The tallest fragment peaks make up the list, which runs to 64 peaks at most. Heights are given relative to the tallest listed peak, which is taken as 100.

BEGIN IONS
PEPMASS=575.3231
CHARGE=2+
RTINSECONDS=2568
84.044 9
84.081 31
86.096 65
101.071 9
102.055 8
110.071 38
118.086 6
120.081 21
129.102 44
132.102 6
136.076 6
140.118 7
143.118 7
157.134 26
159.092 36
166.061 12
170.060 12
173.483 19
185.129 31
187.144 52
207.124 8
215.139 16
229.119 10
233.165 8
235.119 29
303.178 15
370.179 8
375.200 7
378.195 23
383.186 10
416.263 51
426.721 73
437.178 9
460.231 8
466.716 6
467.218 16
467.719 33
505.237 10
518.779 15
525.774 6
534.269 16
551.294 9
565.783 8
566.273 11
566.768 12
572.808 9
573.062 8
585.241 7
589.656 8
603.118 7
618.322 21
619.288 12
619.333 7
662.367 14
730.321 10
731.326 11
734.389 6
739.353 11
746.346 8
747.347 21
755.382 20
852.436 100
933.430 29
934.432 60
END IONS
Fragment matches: 132.102 (y1); 416.263 (y3); 618.322 (y5); 755.382 (y6); 378.195 (y6^2); 852.436 (y7); 426.721 (y7^2); 185.129 (b2); 734.389 (b7); 157.134 (a2); 437.178 (PHSD internal); 84.044 (Q-NH3 immonium); 86.096 (L/I immonium); 101.071 (Q immonium); 110.071 (H immonium)
Candidate: ALIPHSDQRL [0.99]
Modified residues: none
Molecular formula: C50H84N16O15
Calculated monoisotopic mass: 1148.6302 Da
Precursor error: +1.3 ppm
Bond coverage: 6 of 9
Protein's organism: Homo sapiens
Observed mass: 1148.632 Da

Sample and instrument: Sample: Homo sapiens. The sample: run type: fraction series; strain: SK-N-MC expressing HLA-A*02:01; material: cells; health: Ewing sarcoma; treatment: interferon gamma; dose: 100 IU/mL; time: 24 h; extract: HLA class I peptides (bb7.2 immunoprecipitation); fraction: 6. Measurement was carried out with no protease digestion. These are HCD spectra acquired on Orbitrap Fusion.